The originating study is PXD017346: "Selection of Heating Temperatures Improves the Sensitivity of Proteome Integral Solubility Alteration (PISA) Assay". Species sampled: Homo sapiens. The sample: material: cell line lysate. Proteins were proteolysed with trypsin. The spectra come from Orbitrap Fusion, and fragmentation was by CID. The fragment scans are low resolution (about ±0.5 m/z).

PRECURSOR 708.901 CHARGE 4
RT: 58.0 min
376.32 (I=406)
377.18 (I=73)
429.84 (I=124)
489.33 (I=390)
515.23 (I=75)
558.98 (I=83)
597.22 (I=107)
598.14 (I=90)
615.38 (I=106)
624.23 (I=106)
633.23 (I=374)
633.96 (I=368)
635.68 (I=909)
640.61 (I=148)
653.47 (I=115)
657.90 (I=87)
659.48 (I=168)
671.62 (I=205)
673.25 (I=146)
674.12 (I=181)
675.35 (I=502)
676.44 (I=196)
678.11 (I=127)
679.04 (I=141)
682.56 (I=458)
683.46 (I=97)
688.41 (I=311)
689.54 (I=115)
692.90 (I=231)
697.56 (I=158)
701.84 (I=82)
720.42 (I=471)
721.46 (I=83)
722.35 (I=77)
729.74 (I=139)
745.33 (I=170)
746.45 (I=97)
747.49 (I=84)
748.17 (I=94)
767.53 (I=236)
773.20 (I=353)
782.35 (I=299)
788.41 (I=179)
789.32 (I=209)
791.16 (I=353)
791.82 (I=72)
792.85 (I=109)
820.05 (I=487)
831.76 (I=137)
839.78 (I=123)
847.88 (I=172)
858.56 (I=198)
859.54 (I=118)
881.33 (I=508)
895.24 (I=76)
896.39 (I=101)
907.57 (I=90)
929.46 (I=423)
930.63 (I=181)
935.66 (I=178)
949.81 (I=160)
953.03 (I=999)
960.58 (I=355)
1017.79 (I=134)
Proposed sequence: (tmt)-EEEGALAPLLSHGQVHFLWIK(tmt) (0.99)
PTMs: a TMT 6/10/11-plex tag on the N-terminus and a TMT 6/10/11-plex tag on K21; Molecular formula: C127[13C]8H208N30[15N]2O34; Intensity explained: 57%; Cleavages seen: 13 of 20; Organism: Homo sapiens; Observed mass: 2831.575 Da; Order not fixed by the main ion series: E1-A5, P8-L10, S11-H12
Annotation:
376.32,y1
377.18,y1 13C
489.33,y2
635.68,y14^3
675.35,y3
676.44,y3 13C
679.04,y9^2
682.56,b17^3
720.42,b18^3 or y17^3
745.33,b5
746.45,b5 13C
767.53,b13^2
788.41,y4
791.16,y11^2
820.05,b20^3
831.76,b14^2
858.56,b6
859.54,b6 13C
881.33,b15^2
895.24,y13-18^2
929.46,b7
930.63,b7 13C
935.66,y5
949.81,b16^2
953.03,y14^2